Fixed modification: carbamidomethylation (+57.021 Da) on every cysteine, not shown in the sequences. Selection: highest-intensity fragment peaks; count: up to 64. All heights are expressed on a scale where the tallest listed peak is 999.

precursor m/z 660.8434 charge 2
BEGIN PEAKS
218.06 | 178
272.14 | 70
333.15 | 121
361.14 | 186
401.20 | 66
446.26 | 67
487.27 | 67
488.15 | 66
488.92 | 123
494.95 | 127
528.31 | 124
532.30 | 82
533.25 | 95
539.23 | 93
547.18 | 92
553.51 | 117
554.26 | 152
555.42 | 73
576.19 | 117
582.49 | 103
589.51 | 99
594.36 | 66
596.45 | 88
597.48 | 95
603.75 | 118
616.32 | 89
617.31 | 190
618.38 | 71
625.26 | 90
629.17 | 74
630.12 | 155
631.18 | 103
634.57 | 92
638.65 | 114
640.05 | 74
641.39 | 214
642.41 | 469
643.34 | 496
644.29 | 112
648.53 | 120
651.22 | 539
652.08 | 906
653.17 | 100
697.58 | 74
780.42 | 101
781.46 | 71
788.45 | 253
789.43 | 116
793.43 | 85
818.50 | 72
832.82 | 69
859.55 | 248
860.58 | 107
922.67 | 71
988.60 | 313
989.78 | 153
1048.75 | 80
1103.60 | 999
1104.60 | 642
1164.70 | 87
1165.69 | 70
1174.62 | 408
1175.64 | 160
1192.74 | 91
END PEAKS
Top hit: RIEELFAEDAK
Certainty: confident
Error: +0.1 ppm
Explained intensity: 50%
Backbone bonds with an ion: 9 of 10
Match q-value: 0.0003
Species: Thermaerobacillus caldiproteolyticus
Neutral mass: 1319.672 Da
Residues whose order the peaks leave open: I2-E3
Fragment matches: 218.06 (y2), 333.15 (y3), 494.95 (b8^2), 528.31 (b4), 533.25 (y5), 641.39 (b5), 652.08 (p-H2O^2), 788.45 (b6), 789.43 (b6 M+1), 793.43 (y7), 859.55 (b7), 860.58 (b7 M+1), 922.67 (y8), 988.60 (b8), 989.78 (b8 M+1), 1103.60 (b9), 1104.60 (b9 M+1), 1164.70 (y10), 1165.69 (y10 M+1), 1174.62 (b10), 1175.64 (b10 M+1)

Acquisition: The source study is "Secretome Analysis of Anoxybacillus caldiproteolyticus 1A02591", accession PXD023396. Species of origin: Thermaerobacillus caldiproteolyticus. Sample details: strain: 1A02591; material: culture supernatant (secretome); medium: casein medium (0.3% casein, 0.2% yeast extract, artificial seawater, pH 7.5); time: 12 h growth at 55°C; extract: TCA/acetone precipitated proteins, trypsin digest; genome: JAEILW000000000. Digestion enzyme: trypsin. Instrument = LTQ Orbitrap Elite; fragmentation = CID. The fragment scans are low resolution (about ±0.5 m/z).